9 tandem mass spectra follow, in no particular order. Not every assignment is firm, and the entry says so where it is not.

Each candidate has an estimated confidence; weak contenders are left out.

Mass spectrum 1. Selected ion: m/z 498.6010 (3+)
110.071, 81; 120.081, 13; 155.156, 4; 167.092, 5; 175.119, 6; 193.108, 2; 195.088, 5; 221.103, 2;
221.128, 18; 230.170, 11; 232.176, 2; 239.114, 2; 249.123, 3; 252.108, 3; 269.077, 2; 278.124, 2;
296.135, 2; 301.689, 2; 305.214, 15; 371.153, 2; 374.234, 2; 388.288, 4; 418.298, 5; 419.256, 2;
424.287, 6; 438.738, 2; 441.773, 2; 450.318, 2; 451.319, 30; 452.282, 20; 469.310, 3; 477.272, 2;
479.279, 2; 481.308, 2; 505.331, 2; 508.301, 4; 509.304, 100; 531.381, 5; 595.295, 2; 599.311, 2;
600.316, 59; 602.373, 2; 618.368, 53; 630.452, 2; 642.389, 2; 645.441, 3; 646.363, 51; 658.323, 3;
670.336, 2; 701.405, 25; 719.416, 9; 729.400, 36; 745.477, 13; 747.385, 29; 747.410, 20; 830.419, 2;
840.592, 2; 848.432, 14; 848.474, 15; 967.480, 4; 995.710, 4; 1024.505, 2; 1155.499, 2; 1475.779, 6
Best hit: [+304.2071]-FGHTFC[+45.9877]K[+304.2071]
Confidence: highly likely, 90%
Other candidates: none
Matched peaks: 110.071 is immonium H; 120.081 is immonium F; 167.092 is GH-CO internal; 195.088 is GH internal; 221.103 is HT-H2O internal; 221.128 is TF-CO internal; 239.114 is HT internal; 249.123 is TF internal; 278.124 is GHT-H2O internal; 296.135 is GHT internal; 305.214 is tag ion; 424.287 is a1; 438.738 is b5-H2O++; 451.319 is y1; 452.282 is b1; 481.308 is a2; 509.304 is b2; 600.316 is y2; 618.368 is a3; 646.363 is b3; 719.416 is a4; 729.400 is b4-H2O; 747.385 is y3; 747.410 is b4; 830.419 is y4-H2O; 848.432 is y4; 967.480 is y5-H2O; 1024.505 is y6-H2O

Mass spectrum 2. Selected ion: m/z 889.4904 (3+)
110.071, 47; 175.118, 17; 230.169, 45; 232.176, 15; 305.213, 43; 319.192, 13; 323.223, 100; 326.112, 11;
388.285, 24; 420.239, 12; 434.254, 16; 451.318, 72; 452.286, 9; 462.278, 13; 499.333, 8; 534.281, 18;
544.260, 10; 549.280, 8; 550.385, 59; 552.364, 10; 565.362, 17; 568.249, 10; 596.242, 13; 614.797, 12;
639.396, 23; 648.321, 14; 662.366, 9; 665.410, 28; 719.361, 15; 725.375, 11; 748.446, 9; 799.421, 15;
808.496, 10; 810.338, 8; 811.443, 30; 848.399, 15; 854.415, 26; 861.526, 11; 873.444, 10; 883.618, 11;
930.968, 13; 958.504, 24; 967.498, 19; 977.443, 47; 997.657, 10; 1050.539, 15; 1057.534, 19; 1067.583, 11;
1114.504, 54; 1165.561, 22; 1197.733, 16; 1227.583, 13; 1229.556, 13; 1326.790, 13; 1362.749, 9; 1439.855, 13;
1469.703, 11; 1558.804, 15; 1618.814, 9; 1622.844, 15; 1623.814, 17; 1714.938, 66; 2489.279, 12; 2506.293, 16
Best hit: (+304.21)-NDNAEEHLLEAENK(+304.21)K(+304.21)
Confidence: almost certain, 99%
Other candidates: none
PTMs: a TMTpro tag on the N-terminus, a TMTpro tag on K14 and a TMTpro tag on K15 | Elemental formula: C96[13C]21H191N25[15N]6O38 | Mass error: +0.0 ppm | Matched intensity: 32%
Matched peaks: 110.071 is immonium H; 305.213 is tag ion; 451.318 is y1; 499.333 is y3++; 534.281 is b2; 648.321 is b3; 719.361 is b4; 848.399 is b5; 883.618 is y2; 977.443 is b6; 997.657 is y3; 1114.504 is b7; 1197.733 is y5; 1227.583 is b8; 1326.790 is y6; 1439.855 is y7; 1469.703 is b10

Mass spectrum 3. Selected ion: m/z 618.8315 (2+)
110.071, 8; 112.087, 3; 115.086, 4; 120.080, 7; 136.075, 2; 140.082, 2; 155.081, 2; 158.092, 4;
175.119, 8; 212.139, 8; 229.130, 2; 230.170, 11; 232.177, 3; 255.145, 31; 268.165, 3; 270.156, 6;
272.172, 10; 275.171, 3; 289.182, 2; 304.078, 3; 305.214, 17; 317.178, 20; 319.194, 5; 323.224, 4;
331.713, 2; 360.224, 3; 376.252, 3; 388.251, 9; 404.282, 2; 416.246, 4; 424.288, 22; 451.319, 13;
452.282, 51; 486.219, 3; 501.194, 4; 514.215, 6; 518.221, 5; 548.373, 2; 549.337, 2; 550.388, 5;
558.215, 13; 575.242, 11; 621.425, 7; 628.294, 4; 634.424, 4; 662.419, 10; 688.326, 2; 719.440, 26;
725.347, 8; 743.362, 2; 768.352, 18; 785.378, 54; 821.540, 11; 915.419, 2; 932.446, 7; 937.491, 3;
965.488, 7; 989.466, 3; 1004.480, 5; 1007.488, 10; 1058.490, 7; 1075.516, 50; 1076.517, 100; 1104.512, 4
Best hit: [+304.2071]-FPLGPC[+45.9877]PR
Confidence: highly likely, 90%
Other candidates: none
Matched peaks: 112.087 is immonium R-NH3; 120.080 is immonium F; 155.081 is GP internal; 158.092 is y1-NH3; 175.119 is y1; 255.145 is y2-NH3; 268.165 is PLG internal; 272.172 is y2; 304.078 is GPC[+45.9877] internal; 305.214 is tag ion; 424.288 is a1; 452.282 is b1; 501.194 is y4-NH3; 514.215 is PLGPC[+45.9877] internal; 518.221 is y4; 549.337 is b2; 558.215 is y5-NH3; 575.242 is y5; 634.424 is a3; 662.419 is b3; 688.326 is y6; 719.440 is b4; 768.352 is y7-NH3; 785.378 is y7; 937.491 is a6; 965.488 is b6

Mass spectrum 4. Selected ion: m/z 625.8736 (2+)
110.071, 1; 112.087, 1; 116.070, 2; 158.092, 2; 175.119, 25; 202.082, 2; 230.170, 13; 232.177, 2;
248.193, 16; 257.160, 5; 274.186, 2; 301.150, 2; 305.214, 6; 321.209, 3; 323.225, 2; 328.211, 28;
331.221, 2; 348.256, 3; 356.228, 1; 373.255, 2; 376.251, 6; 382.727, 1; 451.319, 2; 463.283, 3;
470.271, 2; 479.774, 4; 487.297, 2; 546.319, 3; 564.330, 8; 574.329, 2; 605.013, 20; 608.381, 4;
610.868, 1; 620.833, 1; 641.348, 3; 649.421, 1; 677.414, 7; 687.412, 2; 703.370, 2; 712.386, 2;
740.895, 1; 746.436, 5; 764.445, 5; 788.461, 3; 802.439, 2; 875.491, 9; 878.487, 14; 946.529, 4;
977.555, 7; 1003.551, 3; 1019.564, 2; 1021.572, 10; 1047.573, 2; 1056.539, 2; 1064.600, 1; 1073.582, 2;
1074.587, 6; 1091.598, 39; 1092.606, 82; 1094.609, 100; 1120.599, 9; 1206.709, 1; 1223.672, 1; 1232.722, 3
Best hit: (+304.21)-ASTNLSVVR
Confidence: about even, 40%
Other candidates: (+304.21)-ASTNLVSVR - less likely, 25%; (+304.21)-ASTLNVSVR - less likely, 10%
These differ by one swap of neighbours.
Matched peaks, taking the likeliest candidate: 112.087 is immonium R-NH3; 158.092 is y1-NH3; 175.119 is y1; 257.160 is y2-NH3; 274.186 is y2; 305.214 is tag ion; 348.256 is a1; 356.228 is y3-NH3; 373.255 is y3; 376.251 is b1; 463.283 is b2; 546.319 is b3-H2O; 564.330 is b3; 687.412 is y6; 788.461 is y7; 875.491 is y8; 878.487 is b6; 977.555 is b7

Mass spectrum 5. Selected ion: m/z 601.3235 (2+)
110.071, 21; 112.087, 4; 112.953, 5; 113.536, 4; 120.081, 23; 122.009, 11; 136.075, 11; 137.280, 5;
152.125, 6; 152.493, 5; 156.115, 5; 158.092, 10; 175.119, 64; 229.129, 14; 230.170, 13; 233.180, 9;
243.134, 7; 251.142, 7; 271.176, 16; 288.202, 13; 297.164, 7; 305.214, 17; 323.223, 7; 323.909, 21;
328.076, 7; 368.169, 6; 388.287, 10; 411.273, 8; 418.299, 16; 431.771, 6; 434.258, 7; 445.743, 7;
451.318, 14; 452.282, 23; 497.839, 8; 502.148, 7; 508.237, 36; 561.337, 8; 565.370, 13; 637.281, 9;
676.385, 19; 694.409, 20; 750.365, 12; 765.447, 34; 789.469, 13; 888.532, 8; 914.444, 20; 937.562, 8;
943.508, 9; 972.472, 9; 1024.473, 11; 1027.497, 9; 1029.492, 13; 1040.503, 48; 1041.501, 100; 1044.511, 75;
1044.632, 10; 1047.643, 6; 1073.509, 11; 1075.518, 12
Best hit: [+304.2071]-FIEAC[+45.9877]LR
Confidence: highly likely, 90%
Other candidates: none
Matched peaks: 112.087 is immonium R-NH3; 120.081 is immonium F; 158.092 is y1-NH3; 175.119 is y1; 271.176 is y2-NH3; 288.202 is y2; 305.214 is tag ion; 452.282 is b1; 508.237 is y4; 565.370 is b2; 637.281 is y5; 694.409 is b3; 750.365 is y6; 765.447 is b4; 914.444 is b5

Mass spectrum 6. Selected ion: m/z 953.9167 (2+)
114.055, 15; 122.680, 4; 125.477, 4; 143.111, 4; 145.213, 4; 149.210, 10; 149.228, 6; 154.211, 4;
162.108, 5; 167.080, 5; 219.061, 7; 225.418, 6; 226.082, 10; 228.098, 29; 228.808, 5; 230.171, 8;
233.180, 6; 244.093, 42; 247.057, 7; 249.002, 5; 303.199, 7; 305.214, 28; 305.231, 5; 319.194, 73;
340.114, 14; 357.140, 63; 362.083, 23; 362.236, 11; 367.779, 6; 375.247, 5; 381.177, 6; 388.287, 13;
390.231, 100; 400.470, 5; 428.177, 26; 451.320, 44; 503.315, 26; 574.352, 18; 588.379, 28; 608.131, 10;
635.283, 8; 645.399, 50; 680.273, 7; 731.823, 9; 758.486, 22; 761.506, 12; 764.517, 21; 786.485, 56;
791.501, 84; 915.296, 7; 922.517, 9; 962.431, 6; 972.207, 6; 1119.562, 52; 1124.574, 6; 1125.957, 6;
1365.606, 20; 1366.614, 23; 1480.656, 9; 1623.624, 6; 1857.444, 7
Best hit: [+42.0106]-ANEANPC[+45.9877]PC[+45.9877]DIGHK[+304.2071]
Confidence: highly likely, 90%
Other candidates: none
Matched peaks: 114.055 is b1; 228.098 is b2; 305.214 is tag ion; 340.114 is b3-NH3; 357.140 is b3; 362.083 is PC[+45.9877]D internal; 428.177 is b4; 451.320 is y1; 588.379 is y2; 608.131 is PC[+45.9877]PC[+45.9877]D internal; 645.399 is y3; 731.823 is y10-NH3++; 758.486 is y4; 1119.562 is y7; 1365.606 is y9; 1366.614 is y9 13C

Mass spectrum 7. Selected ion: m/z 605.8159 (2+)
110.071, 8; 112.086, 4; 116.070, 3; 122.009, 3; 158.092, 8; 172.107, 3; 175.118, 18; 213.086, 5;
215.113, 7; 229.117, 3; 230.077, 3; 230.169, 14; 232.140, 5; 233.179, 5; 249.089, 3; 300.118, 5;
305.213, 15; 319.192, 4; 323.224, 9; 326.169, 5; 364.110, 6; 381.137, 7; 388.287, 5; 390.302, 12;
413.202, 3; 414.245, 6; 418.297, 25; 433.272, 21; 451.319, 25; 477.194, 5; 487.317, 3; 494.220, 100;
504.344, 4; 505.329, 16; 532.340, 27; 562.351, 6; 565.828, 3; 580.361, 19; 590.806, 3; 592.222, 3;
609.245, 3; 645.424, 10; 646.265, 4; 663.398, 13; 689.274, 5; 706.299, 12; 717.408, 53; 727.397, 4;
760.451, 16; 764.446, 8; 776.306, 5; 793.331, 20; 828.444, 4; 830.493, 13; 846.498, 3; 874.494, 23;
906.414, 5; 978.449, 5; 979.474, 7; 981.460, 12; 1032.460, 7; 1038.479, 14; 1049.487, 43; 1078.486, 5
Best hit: [+304.2071]-ISPDLC[+45.9877]GR
Confidence: highly likely, 90%
Other candidates: none
Matched peaks: 112.086 is immonium R-NH3; 158.092 is y1-NH3; 175.118 is y1; 213.086 is PD internal; 215.113 is y2-NH3; 229.117 is DL internal; 232.140 is y2; 300.118 is SPD internal; 305.213 is tag ion; 326.169 is PDL internal; 364.110 is y3-NH3; 381.137 is y3; 390.302 is a1; 413.202 is SPDL internal; 418.297 is b1; 477.194 is y4-NH3; 487.317 is b2-H2O; 494.220 is y4; 505.329 is b2; 592.222 is y5-NH3; 609.245 is y5; 689.274 is y6-NH3; 706.299 is y6; 717.408 is b4; 776.306 is y7-NH3; 793.331 is y7; 830.493 is b5

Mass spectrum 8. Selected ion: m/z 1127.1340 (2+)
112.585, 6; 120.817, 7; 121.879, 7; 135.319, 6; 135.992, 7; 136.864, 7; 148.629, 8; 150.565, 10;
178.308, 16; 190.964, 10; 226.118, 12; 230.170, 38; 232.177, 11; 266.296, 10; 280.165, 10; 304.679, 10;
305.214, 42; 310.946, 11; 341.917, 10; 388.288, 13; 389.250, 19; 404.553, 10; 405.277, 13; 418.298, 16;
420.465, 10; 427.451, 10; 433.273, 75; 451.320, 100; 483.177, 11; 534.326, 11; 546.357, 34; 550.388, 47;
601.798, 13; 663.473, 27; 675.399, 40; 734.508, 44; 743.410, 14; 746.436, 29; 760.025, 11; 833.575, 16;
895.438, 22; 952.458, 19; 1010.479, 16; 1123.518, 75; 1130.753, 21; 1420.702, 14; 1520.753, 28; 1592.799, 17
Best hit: [+304.2071]-QIEAC[+45.9877]GGNPSLVALVK[+304.2071]
Confidence: highly likely, 90%
Other candidates: none
Matched peaks: 305.214 is tag ion; 405.277 is a1; 433.273 is b1; 451.320 is y1; 546.357 is b2; 550.388 is y2; 663.473 is y3; 675.399 is b3; 734.508 is y4; 746.436 is b4; 833.575 is y5; 895.438 is b5; 952.458 is b6; 1123.518 is b8; 1130.753 is y8

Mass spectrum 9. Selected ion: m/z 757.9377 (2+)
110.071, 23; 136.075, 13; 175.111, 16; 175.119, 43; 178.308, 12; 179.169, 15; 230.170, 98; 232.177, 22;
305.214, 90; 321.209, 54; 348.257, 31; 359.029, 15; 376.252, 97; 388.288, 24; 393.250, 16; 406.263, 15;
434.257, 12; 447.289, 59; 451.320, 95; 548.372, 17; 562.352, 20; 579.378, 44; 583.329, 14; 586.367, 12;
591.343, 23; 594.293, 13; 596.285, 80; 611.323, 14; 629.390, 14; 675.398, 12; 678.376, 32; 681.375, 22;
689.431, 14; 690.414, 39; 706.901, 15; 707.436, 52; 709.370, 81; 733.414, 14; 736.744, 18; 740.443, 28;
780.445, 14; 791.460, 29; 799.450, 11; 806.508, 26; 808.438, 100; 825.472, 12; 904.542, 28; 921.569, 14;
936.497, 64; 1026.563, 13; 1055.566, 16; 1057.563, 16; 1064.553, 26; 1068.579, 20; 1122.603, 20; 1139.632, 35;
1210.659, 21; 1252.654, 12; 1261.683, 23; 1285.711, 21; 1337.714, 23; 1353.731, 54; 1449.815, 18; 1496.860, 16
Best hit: [+304.2071]-AAC[+45.9877]LVQQK[+304.2071]
Confidence: highly likely, 90%
Other candidates: none
Matched peaks: 305.214 is tag ion; 348.257 is a1; 376.252 is b1; 447.289 is b2; 451.320 is y1; 562.352 is y2-NH3; 579.378 is y2; 596.285 is b3; 681.375 is a4; 689.431 is y3-H2O; 690.414 is y3-NH3; 707.436 is y3; 709.370 is b4; 780.445 is a5; 806.508 is y4; 808.438 is b5; 936.497 is b6; 1064.553 is b7; 1068.579 is y6; 1122.603 is y7-NH3; 1139.632 is y7

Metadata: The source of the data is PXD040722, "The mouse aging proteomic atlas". Organism: Mus musculus. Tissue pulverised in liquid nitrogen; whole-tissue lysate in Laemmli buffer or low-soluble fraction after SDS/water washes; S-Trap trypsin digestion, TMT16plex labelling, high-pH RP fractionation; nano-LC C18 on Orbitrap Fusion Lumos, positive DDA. Proteins were digested with trypsin. Spectra were acquired on Orbitrap Fusion Lumos.